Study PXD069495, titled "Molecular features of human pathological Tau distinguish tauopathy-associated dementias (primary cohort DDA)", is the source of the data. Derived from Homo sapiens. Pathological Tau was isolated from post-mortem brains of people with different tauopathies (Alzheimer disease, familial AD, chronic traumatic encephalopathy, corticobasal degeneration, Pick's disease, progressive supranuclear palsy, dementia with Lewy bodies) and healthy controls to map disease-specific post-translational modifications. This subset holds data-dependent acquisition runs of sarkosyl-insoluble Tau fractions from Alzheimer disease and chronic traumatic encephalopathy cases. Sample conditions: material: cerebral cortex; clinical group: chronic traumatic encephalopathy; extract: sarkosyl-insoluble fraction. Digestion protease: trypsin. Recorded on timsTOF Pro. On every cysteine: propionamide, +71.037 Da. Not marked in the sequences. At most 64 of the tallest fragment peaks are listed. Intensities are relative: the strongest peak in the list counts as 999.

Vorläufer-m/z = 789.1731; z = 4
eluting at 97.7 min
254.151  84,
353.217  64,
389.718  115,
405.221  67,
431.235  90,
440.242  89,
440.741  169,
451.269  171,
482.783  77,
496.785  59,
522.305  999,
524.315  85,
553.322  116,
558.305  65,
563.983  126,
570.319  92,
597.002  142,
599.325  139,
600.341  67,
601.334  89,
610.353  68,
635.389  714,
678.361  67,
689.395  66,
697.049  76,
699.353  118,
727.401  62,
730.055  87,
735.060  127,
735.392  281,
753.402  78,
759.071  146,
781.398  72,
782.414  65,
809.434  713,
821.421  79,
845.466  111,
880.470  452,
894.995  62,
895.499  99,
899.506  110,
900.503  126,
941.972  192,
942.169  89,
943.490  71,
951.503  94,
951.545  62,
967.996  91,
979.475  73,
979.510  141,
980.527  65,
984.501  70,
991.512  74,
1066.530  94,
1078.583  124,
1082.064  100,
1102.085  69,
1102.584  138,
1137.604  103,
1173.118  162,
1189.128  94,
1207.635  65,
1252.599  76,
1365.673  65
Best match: NSKPIHTTILNPHVHVIGEDAACIAYIR, almost certain
Elemental formula: C140H225N41O40S; Calculated monoisotopic mass: 3152.6553 Da; Error: +2.5 ppm; Matched intensity: 71%; Backbone bonds with an ion: 17 of 27; Measured neutral mass: 3152.663 Da
Identified fragments:
389.718	b7++
405.221	y6++
431.235	b8-H2O++
440.242	b8++
440.741	y7++
451.269	y3
496.785	b9++
522.305	y4
553.322	b10++
563.983	b15+++
570.319	int(PHVHV)
597.002	b16+++
601.334	b11-H2O++
610.353	b11++
635.389	y5
727.401	b13++
735.060	b20+++
735.392	b20+++ isotope
759.071	y20+++
782.414	b22+++
809.434	y6
845.466	b15++
880.470	y7
894.995	b16++
895.499	b16++ isotope
942.169	y25+++
951.503	y8
951.545	b17++
967.996	y17++
1066.530	y9
1102.085	b20++
1102.584	b20++ isotope
1137.604	b21++
1173.118	b22++
1252.599	y11
1365.673	y12